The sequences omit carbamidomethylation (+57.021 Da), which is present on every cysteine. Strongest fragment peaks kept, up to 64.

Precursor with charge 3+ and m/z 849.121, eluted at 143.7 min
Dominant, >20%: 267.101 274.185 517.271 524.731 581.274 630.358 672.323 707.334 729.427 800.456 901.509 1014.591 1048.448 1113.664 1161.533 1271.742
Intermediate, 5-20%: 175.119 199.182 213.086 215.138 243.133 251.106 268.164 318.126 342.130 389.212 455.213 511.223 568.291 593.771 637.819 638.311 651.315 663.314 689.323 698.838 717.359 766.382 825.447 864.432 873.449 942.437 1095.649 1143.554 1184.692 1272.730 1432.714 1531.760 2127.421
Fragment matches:
y1 +R 175.12
y2 +V 274.19
y3 +D 389.21
y4 +Q 517.27
y5 +L 630.36
y6 +V 729.43
y7 +A 800.46
y8 +T 901.51
y9 +L 1014.59
y10 +V 1113.66
y11 +A 1184.69
y12 +S 1271.74
b7 707.33
b10 +PDE 1048.45
b10++ 524.73
b11 +L 1161.53
b11++ 581.27
b12++ +L 637.82
b14 +SA 1432.71
b15 +V 1531.76
b15++ 766.38
b17++ +LT 873.45
y10-H2O 1095.65
b7-H2O 689.32
b11-H2O 1143.55
b13-H2O++ 672.32
b17-H2O++ 864.43
internal PD 213.09
internal LT 215.14
internal EL 243.13
internal DTT 318.13
internal PDE 342.13
internal PDEL 455.21
Rank 1: GGFKDTTPDELLSAVLTAVLQDVR (99%)
Modified residues: none
Monoisotopic mass: 2544.3435 Da
Measured neutral mass: 2544.341 Da
Order not shown by the fragments: G1-T7, P8-E10

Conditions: The biological material was derived from Cricetulus griseus. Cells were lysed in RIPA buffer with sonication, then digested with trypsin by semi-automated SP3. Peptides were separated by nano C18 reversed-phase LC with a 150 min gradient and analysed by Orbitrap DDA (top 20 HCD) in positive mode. Sample conditions: strain: CHO-K1 (monoclonal antibody producing); material: cells; medium: SFM-II; treatment: temperature shift to 31 °C. Digestion enzyme: trypsin. Run on Orbitrap Eclipse, fragmented with HCD.